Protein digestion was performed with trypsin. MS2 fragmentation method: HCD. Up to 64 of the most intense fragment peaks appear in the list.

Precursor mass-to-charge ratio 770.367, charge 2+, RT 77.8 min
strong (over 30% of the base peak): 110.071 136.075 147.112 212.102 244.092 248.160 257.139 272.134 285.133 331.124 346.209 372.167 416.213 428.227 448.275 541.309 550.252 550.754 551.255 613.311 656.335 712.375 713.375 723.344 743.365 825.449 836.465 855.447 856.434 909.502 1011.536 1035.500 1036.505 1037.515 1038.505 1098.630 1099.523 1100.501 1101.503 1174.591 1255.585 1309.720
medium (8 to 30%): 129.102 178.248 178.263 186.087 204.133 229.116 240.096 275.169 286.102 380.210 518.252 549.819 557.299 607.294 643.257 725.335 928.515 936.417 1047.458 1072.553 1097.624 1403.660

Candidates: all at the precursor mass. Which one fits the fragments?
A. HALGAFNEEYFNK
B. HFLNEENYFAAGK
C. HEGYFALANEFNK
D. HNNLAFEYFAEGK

It's B: HFLNEENYFAAGK.

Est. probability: 99%
Peaks accounted for: {"110.071": "imm. H", "129.102": "y1-H2O", "136.075": "imm. Y", "147.112": "y1", "204.133": "y2", "257.139": "a2", "275.169": "y3", "285.133": "b2", "346.209": "y4", "380.210": "b3-H2O", "656.335": "y6", "1047.458": "b8", "1255.585": "y11"}